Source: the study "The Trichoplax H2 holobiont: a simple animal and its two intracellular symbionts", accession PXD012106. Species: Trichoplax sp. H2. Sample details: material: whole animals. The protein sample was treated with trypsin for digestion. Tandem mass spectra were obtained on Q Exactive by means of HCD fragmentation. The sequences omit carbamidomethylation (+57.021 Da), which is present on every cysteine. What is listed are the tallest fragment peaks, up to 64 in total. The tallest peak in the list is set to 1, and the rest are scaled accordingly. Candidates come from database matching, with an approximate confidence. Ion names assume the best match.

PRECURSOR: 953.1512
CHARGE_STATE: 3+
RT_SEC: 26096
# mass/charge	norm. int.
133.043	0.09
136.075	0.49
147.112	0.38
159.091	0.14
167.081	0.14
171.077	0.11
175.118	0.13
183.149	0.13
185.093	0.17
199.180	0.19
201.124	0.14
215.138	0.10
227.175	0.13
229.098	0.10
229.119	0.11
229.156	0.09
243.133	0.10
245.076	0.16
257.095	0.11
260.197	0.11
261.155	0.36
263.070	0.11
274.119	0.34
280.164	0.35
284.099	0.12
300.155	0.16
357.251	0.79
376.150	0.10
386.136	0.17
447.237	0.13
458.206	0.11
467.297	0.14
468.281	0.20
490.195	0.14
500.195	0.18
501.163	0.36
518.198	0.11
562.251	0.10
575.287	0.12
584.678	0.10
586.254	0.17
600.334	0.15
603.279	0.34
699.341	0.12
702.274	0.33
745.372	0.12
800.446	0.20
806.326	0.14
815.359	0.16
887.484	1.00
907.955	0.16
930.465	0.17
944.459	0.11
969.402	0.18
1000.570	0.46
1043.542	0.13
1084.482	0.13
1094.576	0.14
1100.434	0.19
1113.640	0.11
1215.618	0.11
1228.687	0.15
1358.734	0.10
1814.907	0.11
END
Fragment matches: y1 (147.112) | y2 (260.197) | y3 (357.251) | y5 (600.334) | y7 (800.446) | y8 (887.484) | y9 (1000.570) | y10 (1113.640) | y11 (1228.687) | y16 (1814.907) | y16++ (907.955) | b4 (490.195) | b5 (603.279) | b8 (944.459) | b9 (1043.542) | y4-H2O (467.297) | y4-NH3 (468.281) | b5-NH3 (586.254) | b6-NH3 (699.341) | a5 (575.287) | internal LM(+15.99)D (376.150) | internal PSLC (458.206) | internal PSLCED (702.274) | imm. C(cam) (133.043)
ID: NLM(+15.99)DLIDLVPSLCEDLLSSIDQPLK
Confidence in the match: highly likely
Other candidates: none in contention
Modified residues: oxidation on M3 | Chemical formula: C124H209N29O43S2 | Matched intensity: 46% | Bonds covered: 13 of 24 | Observed mass: 2856.432 Da | Stretches of unproven order: N1-D4, I6-L8, P10-E14, S19-I20, D21-Q22